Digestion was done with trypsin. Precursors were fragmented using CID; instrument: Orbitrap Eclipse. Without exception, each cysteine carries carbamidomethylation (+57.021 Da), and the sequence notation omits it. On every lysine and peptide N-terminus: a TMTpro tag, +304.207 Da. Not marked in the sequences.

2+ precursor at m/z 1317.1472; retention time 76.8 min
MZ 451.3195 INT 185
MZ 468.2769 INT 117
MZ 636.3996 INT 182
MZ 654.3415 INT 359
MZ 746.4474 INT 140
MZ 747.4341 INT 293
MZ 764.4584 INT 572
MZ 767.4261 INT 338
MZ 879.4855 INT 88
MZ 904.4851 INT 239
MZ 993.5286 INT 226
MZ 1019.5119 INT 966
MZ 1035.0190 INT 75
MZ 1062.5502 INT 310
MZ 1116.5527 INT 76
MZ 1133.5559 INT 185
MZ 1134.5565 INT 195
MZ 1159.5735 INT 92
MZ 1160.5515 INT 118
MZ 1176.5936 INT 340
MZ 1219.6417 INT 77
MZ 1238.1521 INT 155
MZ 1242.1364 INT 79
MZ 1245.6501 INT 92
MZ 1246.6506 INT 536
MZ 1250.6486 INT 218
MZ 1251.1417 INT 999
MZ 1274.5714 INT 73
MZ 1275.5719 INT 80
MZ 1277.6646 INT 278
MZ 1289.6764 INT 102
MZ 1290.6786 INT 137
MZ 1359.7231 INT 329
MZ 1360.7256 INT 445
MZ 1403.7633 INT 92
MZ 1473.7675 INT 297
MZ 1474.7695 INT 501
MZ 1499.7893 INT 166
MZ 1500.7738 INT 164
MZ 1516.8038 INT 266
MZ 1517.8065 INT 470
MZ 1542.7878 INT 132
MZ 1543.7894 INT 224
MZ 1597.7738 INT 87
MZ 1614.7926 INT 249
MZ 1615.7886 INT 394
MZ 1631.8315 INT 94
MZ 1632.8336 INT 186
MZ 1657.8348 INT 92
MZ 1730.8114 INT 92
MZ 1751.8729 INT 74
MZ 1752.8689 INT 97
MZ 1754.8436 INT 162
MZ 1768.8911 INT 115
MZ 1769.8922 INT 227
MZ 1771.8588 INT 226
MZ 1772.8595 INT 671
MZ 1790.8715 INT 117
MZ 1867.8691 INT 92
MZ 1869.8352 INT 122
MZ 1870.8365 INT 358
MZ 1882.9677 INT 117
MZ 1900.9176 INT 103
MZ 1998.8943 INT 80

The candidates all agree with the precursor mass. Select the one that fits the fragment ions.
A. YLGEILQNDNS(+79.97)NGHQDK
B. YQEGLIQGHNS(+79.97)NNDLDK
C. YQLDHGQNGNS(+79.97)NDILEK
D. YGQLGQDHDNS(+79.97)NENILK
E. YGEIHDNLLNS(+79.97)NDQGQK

Choice E (YGEIHDNLLNS(+79.97)NDQGQK). Compare the matched b and y ions: 3 for A, 2 for B, 3 for C, 3 for D and 16 for E.

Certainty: near certain
Explained peaks: 451.3195 is y1 | 468.2769 is b1 | 636.3996 is y3 | 654.3415 is b3 | 746.4474 is y4-H2O | 747.4341 is y4-NH3 | 764.4584 is y4 | 767.4261 is b4 | 879.4855 is y5 | 904.4851 is b5 | 993.5286 is y6 | 1019.5119 is b6 | 1062.5502 is y7-H3PO4 | 1133.5559 is b7 | 1134.5565 is b7 isotope | 1176.5936 is y8-H3PO4 | 1274.5714 is y8 | 1275.5719 is y8 isotope | 1289.6764 is y9-H3PO4 | 1290.6786 is y9-H3PO4 isotope | 1359.7231 is b9 | 1360.7256 is b9 isotope | 1473.7675 is b10 | 1474.7695 is b10 isotope | 1516.8038 is y11-H3PO4 | 1517.8065 is y11-H3PO4 isotope | 1542.7878 is b11-H3PO4 | 1543.7894 is b11-H3PO4 isotope | 1614.7926 is y11 | 1615.7886 is y11 isotope | 1631.8315 is y12-H3PO4 | 1768.8911 is y13-H3PO4 | 1769.8922 is y13-H3PO4 isotope | 1771.8588 is b13-H3PO4 | 1869.8352 is b13